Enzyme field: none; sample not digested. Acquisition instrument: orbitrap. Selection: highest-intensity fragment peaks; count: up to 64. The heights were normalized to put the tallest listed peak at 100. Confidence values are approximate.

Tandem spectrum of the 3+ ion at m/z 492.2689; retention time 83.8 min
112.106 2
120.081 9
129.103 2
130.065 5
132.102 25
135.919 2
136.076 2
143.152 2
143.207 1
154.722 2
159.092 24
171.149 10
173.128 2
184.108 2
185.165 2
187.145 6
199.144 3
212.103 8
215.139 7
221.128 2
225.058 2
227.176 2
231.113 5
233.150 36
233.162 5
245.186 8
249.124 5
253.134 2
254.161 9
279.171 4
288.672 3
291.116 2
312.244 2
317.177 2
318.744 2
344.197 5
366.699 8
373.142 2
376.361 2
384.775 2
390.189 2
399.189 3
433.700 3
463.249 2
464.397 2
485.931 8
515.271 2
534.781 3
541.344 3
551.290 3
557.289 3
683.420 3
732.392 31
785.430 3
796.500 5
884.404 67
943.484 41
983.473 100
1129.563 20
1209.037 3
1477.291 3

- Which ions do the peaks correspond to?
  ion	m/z
y1	132.102
y2	233.150
b2	254.161
b4^2	253.134
b6	732.392
b6^2	366.699
b8	943.484
b9	1129.563
y2-18	215.139
imm. W	159.092

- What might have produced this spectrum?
  RPHNVQPNWITL (confidence 99%)

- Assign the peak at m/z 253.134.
  The annotation at m/z 253.134 is b4^2, which stands for the first 4 residues (RPHN), charge 2+.